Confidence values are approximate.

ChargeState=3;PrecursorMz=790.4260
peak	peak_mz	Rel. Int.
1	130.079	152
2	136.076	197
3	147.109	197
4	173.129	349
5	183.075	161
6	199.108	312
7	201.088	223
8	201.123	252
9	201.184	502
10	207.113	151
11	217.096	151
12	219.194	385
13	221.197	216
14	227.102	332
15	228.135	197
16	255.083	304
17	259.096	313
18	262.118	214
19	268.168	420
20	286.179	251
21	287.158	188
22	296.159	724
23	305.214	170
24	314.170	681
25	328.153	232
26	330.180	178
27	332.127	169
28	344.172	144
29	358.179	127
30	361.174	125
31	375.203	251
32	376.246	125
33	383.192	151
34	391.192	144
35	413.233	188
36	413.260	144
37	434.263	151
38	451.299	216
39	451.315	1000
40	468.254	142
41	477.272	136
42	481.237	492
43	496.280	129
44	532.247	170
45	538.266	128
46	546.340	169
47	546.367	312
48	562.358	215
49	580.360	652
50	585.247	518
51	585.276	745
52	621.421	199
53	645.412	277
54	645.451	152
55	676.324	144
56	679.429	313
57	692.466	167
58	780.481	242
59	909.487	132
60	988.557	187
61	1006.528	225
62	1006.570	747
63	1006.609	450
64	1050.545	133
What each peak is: 451.315 y1 +K[+304.2054], 580.360 y2 +E, 679.429 y3 +V, 780.481 y4 +T, 1006.570 y6 +PE, 201.088 b2 +[+42.0106]-AS, 314.170 b3 +I, 413.233 b4 +V, 562.358 y2-H2O, 988.557 y6-H2O, 183.075 b2-H2O, 296.159 b3-H2O, 286.179 a3, 375.203 int. FNL, 305.214 intact tag
First choice: [+42.0106]-ASIVDSFNLFNLPETVEK[+304.2054]
Probability: 0.90
Alternatives: none
Monoisotopic mass: 2368.2469 Da
Intensity explained: 34%
Bonds covered: 8 of 17
Order taken from the database: A1-S2, D5-L12, P13-E14

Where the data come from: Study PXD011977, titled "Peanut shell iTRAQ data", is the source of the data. The sample was taken from Arachis hypogaea. Recorded for this sample: run type: fraction series; material: shell; extract: high-pH reversed-phase peptide fraction; itraq channels: mixed treatment conditions. Digestion was done with trypsin. Spectrometer: TripleTOF 5600.